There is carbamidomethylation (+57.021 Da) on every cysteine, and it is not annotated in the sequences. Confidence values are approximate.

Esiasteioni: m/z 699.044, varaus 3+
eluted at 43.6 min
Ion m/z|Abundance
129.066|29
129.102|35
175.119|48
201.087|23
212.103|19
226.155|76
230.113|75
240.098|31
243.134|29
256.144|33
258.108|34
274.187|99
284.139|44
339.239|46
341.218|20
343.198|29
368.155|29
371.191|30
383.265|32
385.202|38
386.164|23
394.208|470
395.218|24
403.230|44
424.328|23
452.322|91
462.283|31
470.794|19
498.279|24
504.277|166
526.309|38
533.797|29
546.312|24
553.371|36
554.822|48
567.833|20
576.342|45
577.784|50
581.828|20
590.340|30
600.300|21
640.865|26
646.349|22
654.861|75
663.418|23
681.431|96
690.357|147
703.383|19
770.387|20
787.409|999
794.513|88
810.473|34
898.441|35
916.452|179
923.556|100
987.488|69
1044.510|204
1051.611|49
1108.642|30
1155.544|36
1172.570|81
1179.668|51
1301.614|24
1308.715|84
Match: PKLITQLEQGAEPWTEVR (99%)
Mods: none
Molecular formula: C94H151N25O29
Theoretical neutral mass: 2094.1110 Da
Cleavages seen: 16 of 17
Residues whose order the peaks leave open: P1-K2
Peak identities: 129.066: internal GA | 175.119: y1 | 201.087: internal AE | 212.103: internal TQ-18 | 226.155: b2 | 230.113: internal TQ | 240.098: internal EQ-18 | 243.134: internal LE | 256.144: internal PW-28 | 258.108: internal EQ | 274.187: y2 | 284.139: internal PW | 339.239: b3 | 341.218: b6^2+ | 343.198: internal ITQ | 371.191: internal QLE | 385.202: y6-18^2+ | 386.164: internal EQGA | 394.208: y6^2+ | 403.230: y3 | 424.328: a4 | 452.322: b4 | 462.283: b8^2+ | 504.277: y4 | 526.309: b9^2+ | 546.312: b10-17^2+ | 553.371: b5 | 554.822: b10^2+ | 577.784: y10-18^2+ | 581.828: b11-17^2+ | 590.340: b11^2+ | 646.349: b12-17^2+ | 654.861: b12^2+ | 663.418: b6-18 | 681.431: b6 | 690.357: y5 | 703.383: b13^2+ | 770.387: y6-17 | 787.409: y6 | 794.513: b7 | 898.441: y7-18 | 916.452: y7 | 923.556: b8 | 987.488: y8 | 1044.510: y9 | 1051.611: b9 | 1108.642: b10 | 1155.544: y10-17 | 1172.570: y10 | 1179.668: b11 | 1301.614: y11 | 1308.715: b12

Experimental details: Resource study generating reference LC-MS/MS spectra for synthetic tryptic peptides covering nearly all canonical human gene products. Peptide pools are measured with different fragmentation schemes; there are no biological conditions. Sample details: run type: standard. The technique used to fragment the peptides was HCD. No biological sample was used; the peptides were synthesised.